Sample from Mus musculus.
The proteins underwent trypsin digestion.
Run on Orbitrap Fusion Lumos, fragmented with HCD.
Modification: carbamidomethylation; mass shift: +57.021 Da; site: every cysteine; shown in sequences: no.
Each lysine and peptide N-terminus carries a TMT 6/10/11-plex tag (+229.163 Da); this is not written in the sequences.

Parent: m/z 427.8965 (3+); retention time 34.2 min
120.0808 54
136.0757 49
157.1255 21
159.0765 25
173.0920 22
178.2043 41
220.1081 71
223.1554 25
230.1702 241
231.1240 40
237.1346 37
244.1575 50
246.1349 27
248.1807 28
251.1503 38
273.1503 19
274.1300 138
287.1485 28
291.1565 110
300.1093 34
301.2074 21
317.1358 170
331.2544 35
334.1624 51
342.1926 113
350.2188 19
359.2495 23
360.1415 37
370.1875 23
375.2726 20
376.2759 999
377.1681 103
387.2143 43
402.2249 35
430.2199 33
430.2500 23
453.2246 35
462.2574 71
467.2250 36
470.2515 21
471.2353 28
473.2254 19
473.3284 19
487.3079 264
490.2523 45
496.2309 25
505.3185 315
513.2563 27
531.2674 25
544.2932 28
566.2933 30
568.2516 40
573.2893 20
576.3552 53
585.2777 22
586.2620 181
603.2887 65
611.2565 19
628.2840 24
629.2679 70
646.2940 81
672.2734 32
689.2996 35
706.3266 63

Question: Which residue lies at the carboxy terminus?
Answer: The residue is lysine (K).

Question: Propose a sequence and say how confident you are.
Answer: AM[+15.9949]EEAEK
Estimated probability: 0.95
Also possible: nothing close

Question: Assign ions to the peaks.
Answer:
intact tag	230.1702
y2-H2O 2+	244.1575
b1	301.2074
y1-NH3	359.2495
y1	376.2759
y2-H2O	487.3079
y2	505.3185
y3	576.3552
b4	706.3266

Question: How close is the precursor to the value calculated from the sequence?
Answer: The error is -0.9 ppm, given a calculated m/z of 427.8969.